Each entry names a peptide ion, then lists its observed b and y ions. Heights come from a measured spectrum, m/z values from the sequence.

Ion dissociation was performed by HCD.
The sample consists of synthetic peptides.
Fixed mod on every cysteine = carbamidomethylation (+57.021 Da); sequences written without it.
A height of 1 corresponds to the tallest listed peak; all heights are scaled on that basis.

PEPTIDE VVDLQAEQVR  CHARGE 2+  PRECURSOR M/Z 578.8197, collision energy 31
pico m/z 175.119, int. 0.24 y(1)
pico m/z 199.144, int. 0.31 b(2)
pico m/z 274.187, int. 0.04 y(2)
pico m/z 314.171, int. 0.46 b(3)
pico m/z 365.696, int. 0.06 y(6)^2
pico m/z 402.246, int. 0.06 y(3)
pico m/z 422.238, int. 0.03 y(7)^2
pico m/z 427.255, int. 0.04 b(4)
pico m/z 531.289, int. 0.19 y(4)
pico m/z 602.326, int. 0.52 y(5)
pico m/z 730.384, int. 0.52 y(6)
pico m/z 843.468, int. 0.23 y(7)
pico m/z 958.495, int. 1.00 y(8)
pico m/z 1057.564, int. 0.05 y(9)

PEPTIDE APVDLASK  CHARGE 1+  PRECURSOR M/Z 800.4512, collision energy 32
pico m/z 169.097, int. 0.15 b(2)
pico m/z 268.166, int. 0.22 b(3)
pico m/z 305.182, int. 0.42 y(3)
pico m/z 383.193, int. 0.82 b(4)
pico m/z 418.266, int. 0.62 y(4)
pico m/z 496.277, int. 1.00 b(5)
pico m/z 533.293, int. 0.61 y(5)
pico m/z 567.314, int. 0.41 b(6)
pico m/z 729.414, int. 0.29 y(7)

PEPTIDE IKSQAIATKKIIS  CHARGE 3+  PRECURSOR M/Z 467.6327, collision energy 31
pico m/z 106.050, int. 0.11 y(1)
pico m/z 219.134, int. 0.15 y(2)
pico m/z 242.186, int. 0.17 b(2)
pico m/z 264.661, int. 0.07 b(5)^2
pico m/z 332.218, int. 0.02 y(3)
pico m/z 345.231, int. 0.07 y(6)^2
pico m/z 380.750, int. 0.07 y(7)^2
pico m/z 437.292, int. 0.03 y(8)^2
pico m/z 460.313, int. 0.08 y(4)
pico m/z 471.293, int. 0.07 b(9)^2
pico m/z 472.811, int. 0.11 y(9)^2
pico m/z 528.314, int. 0.36 b(5)
pico m/z 535.340, int. 0.24 b(10)^2
pico m/z 536.840, int. 0.04 y(10)^2
pico m/z 580.356, int. 1.00 y(11)^2
pico m/z 588.408, int. 0.07 y(5)
pico m/z 591.882, int. 0.37 b(11)^2
pico m/z 641.398, int. 0.05 b(6)
pico m/z 644.403, int. 0.62 y(12)^2
pico m/z 648.424, int. 0.05 b(12)^2
pico m/z 689.456, int. 0.15 y(6)
pico m/z 712.435, int. 0.02 b(7)
pico m/z 760.493, int. 0.29 y(7)
pico m/z 873.577, int. 0.07 y(8)
pico m/z 941.578, int. 0.11 b(9)
pico m/z 944.614, int. 0.11 y(9)

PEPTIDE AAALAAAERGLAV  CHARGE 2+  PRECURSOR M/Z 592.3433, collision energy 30
pico m/z 118.086, int. 0.10 y(1)
pico m/z 143.081, int. 0.23 b(2)
pico m/z 189.123, int. 0.24 y(2)
pico m/z 214.119, int. 0.74 b(3)
pico m/z 327.203, int. 0.33 b(4)
pico m/z 398.240, int. 0.21 b(5)
pico m/z 441.743, int. 0.04 b(10)^2
pico m/z 469.277, int. 0.09 b(6)
pico m/z 515.330, int. 0.10 y(5)
pico m/z 540.314, int. 0.02 b(7)
pico m/z 644.373, int. 0.17 y(6)
pico m/z 669.357, int. 0.10 b(8)
pico m/z 715.410, int. 0.40 y(7)
pico m/z 786.447, int. 0.82 y(8)
pico m/z 825.458, int. 0.05 b(9)
pico m/z 857.484, int. 1.00 y(9)
pico m/z 882.479, int. 0.12 b(10)
pico m/z 970.568, int. 0.18 y(10)
pico m/z 995.563, int. 0.20 b(11)
pico m/z 1041.605, int. 0.07 y(11)
pico m/z 1066.600, int. 0.07 b(12)

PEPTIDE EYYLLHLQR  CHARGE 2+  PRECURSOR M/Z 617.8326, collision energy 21
pico m/z 175.119, int. 0.20 y(1)
pico m/z 293.113, int. 0.27 b(2)
pico m/z 303.178, int. 0.14 y(2)
pico m/z 390.248, int. 0.07 y(6)^2
pico m/z 416.262, int. 0.22 y(3)
pico m/z 456.177, int. 0.34 b(3)
pico m/z 471.780, int. 0.64 y(7)^2
pico m/z 553.320, int. 1.00 y(4)
pico m/z 569.261, int. 0.27 b(4)
pico m/z 666.405, int. 0.61 y(5)
pico m/z 682.345, int. 0.18 b(5)
pico m/z 779.489, int. 0.33 y(6)
pico m/z 819.404, int. 0.16 b(6)
pico m/z 932.488, int. 0.11 b(7)
pico m/z 942.552, int. 0.30 y(7)
pico m/z 1060.546, int. 0.10 b(8)

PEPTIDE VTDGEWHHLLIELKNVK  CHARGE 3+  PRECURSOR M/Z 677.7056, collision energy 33
pico m/z 147.113, int. 0.50 y(1)
pico m/z 201.123, int. 0.77 b(2)
pico m/z 246.181, int. 0.07 y(2)
pico m/z 360.224, int. 0.37 y(3)
pico m/z 488.319, int. 0.23 y(4)
pico m/z 538.251, int. 0.20 b(9)^2
pico m/z 601.403, int. 0.21 y(5)
pico m/z 603.882, int. 0.23 y(10)^2
pico m/z 730.446, int. 0.46 y(6)
pico m/z 765.451, int. 0.28 y(12)^2
pico m/z 843.530, int. 0.35 y(7)
pico m/z 858.483, int. 0.82 y(14)^2
pico m/z 893.468, int. 0.24 b(15)^2
pico m/z 915.997, int. 1.00 y(15)^2
pico m/z 956.614, int. 0.39 y(8)
pico m/z 966.521, int. 0.89 y(16)^2
pico m/z 1069.698, int. 0.29 y(9)
pico m/z 1206.757, int. 0.34 y(10)

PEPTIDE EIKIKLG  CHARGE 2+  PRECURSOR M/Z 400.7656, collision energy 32
pico m/z 189.123, int. 0.55 y(2)
pico m/z 243.134, int. 0.07 b(2)
pico m/z 279.702, int. 0.23 y(5)^2
pico m/z 317.218, int. 0.96 y(3)
pico m/z 336.244, int. 0.16 y(6)^2
pico m/z 363.250, int. 0.13 b(6)^2
pico m/z 371.229, int. 0.07 b(3)
pico m/z 430.302, int. 0.48 y(4)
pico m/z 484.313, int. 0.17 b(4)
pico m/z 558.397, int. 1.00 y(5)
pico m/z 612.408, int. 0.04 b(5)
pico m/z 671.481, int. 0.04 y(6)

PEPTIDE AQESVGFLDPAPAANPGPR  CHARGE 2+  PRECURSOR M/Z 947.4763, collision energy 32
pico m/z 200.103, int. 0.16 b(2)
pico m/z 329.146, int. 0.07 b(3)
pico m/z 416.178, int. 0.04 b(4)
pico m/z 426.246, int. 0.11 y(4)
pico m/z 515.246, int. 0.02 b(5)
pico m/z 540.289, int. 0.05 y(5)
pico m/z 572.267, int. 0.02 b(6)
pico m/z 611.326, int. 0.02 y(6)
pico m/z 719.336, int. 0.02 b(7)
pico m/z 779.416, int. 0.17 y(8)
pico m/z 850.453, int. 0.03 y(9)
pico m/z 947.506, int. 1.00 y(10)
pico m/z 1062.533, int. 0.20 y(11)
pico m/z 1175.617, int. 0.11 y(12)
pico m/z 1322.685, int. 0.05 y(13)
pico m/z 1379.707, int. 0.19 y(14)
pico m/z 1478.775, int. 0.02 y(15)
pico m/z 1565.807, int. 0.01 y(16)
pico m/z 1694.850, int. 0.01 y(17)

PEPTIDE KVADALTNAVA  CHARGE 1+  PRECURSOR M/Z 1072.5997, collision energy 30
pico m/z 228.171, int. 0.04 b(2)
pico m/z 299.208, int. 0.09 b(3)
pico m/z 414.235, int. 0.32 b(4)
pico m/z 485.272, int. 0.25 b(5)
pico m/z 598.356, int. 0.73 b(6)
pico m/z 699.404, int. 0.43 b(7)
pico m/z 813.446, int. 0.34 b(8)
pico m/z 884.484, int. 0.86 b(9)
pico m/z 983.552, int. 1.00 b(10)

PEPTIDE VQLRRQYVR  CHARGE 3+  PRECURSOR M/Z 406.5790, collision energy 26
pico m/z 175.119, int. 0.86 y(1)
pico m/z 228.134, int. 0.67 b(2)
pico m/z 327.214, int. 0.86 b(5)^2
pico m/z 361.209, int. 0.48 y(5)^2
pico m/z 391.243, int. 0.29 b(6)^2
pico m/z 437.251, int. 0.33 y(3)
pico m/z 472.775, int. 0.29 b(7)^2
pico m/z 495.801, int. 0.29 y(7)^2
pico m/z 497.319, int. 0.10 b(4)
pico m/z 522.309, int. 1.00 b(8)^2
pico m/z 559.831, int. 0.33 y(8)^2
pico m/z 565.309, int. 0.76 y(4)

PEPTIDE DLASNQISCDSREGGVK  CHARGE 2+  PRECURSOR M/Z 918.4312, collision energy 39
pico m/z 147.113, int. 0.19 y(1)
pico m/z 229.118, int. 1.00 b(2)
pico m/z 300.155, int. 0.40 b(3)
pico m/z 360.224, int. 0.13 y(4)
pico m/z 387.187, int. 0.06 b(4)
pico m/z 489.267, int. 0.12 y(5)
pico m/z 501.230, int. 0.05 b(5)
pico m/z 629.289, int. 0.06 b(6)
pico m/z 645.368, int. 0.05 y(6)
pico m/z 732.400, int. 0.77 y(7)
pico m/z 804.376, int. 0.05 y(15)^2
pico m/z 829.405, int. 0.05 b(8)
pico m/z 847.427, int. 0.06 y(8)
pico m/z 1007.457, int. 0.20 y(9)
pico m/z 1094.490, int. 0.88 y(10)
pico m/z 1207.574, int. 0.37 y(11)
pico m/z 1335.632, int. 0.10 y(12)
pico m/z 1449.675, int. 0.11 y(13)
pico m/z 1536.707, int. 0.07 y(14)

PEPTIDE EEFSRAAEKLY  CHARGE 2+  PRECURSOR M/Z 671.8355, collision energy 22
pico m/z 182.081, int. 0.02 y(1)
pico m/z 259.092, int. 0.03 b(2)
pico m/z 295.165, int. 0.12 y(2)
pico m/z 423.260, int. 0.06 y(3)
pico m/z 524.757, int. 0.13 b(9)^2
pico m/z 542.793, int. 0.06 y(9)^2
pico m/z 552.303, int. 0.02 y(4)
pico m/z 581.299, int. 1.00 b(10)^2
pico m/z 607.314, int. 0.03 y(10)^2
pico m/z 649.294, int. 0.02 b(5)
pico m/z 720.331, int. 0.01 b(6)
pico m/z 791.368, int. 0.04 b(7)
pico m/z 920.411, int. 0.15 b(8)
pico m/z 1048.506, int. 0.19 b(9)
pico m/z 1084.579, int. 0.02 y(9)

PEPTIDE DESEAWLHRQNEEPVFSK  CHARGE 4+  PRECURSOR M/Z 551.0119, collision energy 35
pico m/z 147.113, int. 1.00 y(1)
pico m/z 234.145, int. 0.61 y(2)
pico m/z 245.077, int. 0.77 b(2)
pico m/z 289.171, int. 0.15 y(5)^2
pico m/z 332.109, int. 0.04 b(3)
pico m/z 381.213, int. 0.57 y(3)
pico m/z 457.565, int. 0.04 y(11)^3
pico m/z 480.282, int. 0.08 y(4)
pico m/z 495.260, int. 0.07 y(12)^3
pico m/z 539.264, int. 0.03 y(9)^2
pico m/z 557.286, int. 0.14 y(13)^3
pico m/z 577.334, int. 0.50 y(5)
pico m/z 580.965, int. 0.23 y(14)^3
pico m/z 617.315, int. 0.21 y(10)^2
pico m/z 623.980, int. 0.07 y(15)^3
pico m/z 626.789, int. 0.12 b(10)^2
pico m/z 652.990, int. 0.45 y(16)^3
pico m/z 685.844, int. 0.49 y(11)^2
pico m/z 706.377, int. 0.09 y(6)
pico m/z 742.386, int. 0.32 y(12)^2
pico m/z 835.420, int. 0.19 y(7)
pico m/z 870.944, int. 0.18 y(14)^2

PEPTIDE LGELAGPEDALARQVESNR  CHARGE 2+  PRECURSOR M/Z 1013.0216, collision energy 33
pico m/z 175.119, int. 0.18 y(1)
pico m/z 300.155, int. 0.18 b(3)
pico m/z 376.194, int. 0.18 y(3)
pico m/z 572.315, int. 1.00 y(10)^2
pico m/z 629.829, int. 0.18 y(11)^2
pico m/z 771.387, int. 0.09 y(14)^2
pico m/z 863.448, int. 0.36 y(16)^2
pico m/z 1143.623, int. 0.18 y(10)